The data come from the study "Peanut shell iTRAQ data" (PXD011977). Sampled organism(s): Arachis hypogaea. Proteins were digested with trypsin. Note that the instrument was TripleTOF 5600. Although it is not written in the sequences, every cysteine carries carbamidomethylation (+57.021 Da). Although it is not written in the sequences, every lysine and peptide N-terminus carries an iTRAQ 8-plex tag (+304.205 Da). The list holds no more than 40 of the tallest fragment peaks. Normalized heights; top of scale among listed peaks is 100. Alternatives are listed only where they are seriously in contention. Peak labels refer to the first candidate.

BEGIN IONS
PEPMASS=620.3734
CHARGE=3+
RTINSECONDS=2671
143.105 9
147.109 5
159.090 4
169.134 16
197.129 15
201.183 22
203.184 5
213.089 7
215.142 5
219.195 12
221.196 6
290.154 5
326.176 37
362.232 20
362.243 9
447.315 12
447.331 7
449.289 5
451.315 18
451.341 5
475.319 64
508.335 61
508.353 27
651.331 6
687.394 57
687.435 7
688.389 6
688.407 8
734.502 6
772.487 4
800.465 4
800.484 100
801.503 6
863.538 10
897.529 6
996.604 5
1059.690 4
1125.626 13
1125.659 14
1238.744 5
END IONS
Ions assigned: 169.134 int PV-CO, 197.129 int PV, 362.232 b1, 447.331 a2, 451.315 y1, 475.319 b2, 508.335 y2, 651.331 int PDLPVE, 687.394 b4, 734.502 y4, 772.487 a5, 800.484 b5, 863.538 y5, 897.529 b6, 996.604 b7, 1059.690 y7, 1125.659 b8, 1238.744 b9
Best candidate: GIPDLPVELLGK (confidence 99%)
Modified residues: only the fixed ones; Elemental formula: C72[13C]14H147N19[15N]2O23; Theoretical neutral mass: 1858.1389 Da; Error: -21.8 ppm; Explained intensity: 66%; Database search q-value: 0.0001; Protein: allene-oxide cyclase (Ahy_B05g076496, A0A444Z3D7); Residues: 171-182; Species: Arachis hypogaea